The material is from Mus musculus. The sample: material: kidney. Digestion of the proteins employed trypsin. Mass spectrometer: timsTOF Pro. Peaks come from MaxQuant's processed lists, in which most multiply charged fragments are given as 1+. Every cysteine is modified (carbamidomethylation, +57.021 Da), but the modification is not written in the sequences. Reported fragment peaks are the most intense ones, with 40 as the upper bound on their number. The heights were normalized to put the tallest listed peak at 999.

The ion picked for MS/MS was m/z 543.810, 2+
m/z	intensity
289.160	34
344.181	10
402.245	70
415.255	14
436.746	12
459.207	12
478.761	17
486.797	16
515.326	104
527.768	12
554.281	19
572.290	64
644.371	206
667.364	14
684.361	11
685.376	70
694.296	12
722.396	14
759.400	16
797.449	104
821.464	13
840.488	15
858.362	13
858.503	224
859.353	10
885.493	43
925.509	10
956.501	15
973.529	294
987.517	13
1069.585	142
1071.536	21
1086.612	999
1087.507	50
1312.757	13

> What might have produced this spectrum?
- IDK[hydroxyisobutyryl]ELINR: 0.90

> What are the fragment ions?
y2	289.16
int(K[hydroxyisobutyryl]E)	344.18
y3	402.25
a3	415.26
int(DK[hydroxyisobutyryl]E)	459.21
y4	515.33
b4-H2O	554.28
b4	572.29
y5	644.37
b5-H2O	667.36
b5	685.38
y6-H2O	840.49
y6	858.50
y7-NH3	956.50
y7	973.53
prec	1086.61

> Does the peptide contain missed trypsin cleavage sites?
The peptide contains none.

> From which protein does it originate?
Tryptophan--tRNA ligase, cytoplasmic (Wars1, P32921), residues 116 to 123.

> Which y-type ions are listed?
y2, y3, y4, y5, y6 and y7.

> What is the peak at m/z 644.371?
The ion at m/z 644.371 is y5, corresponding to the last 5 residues (ELINR), charge 1+.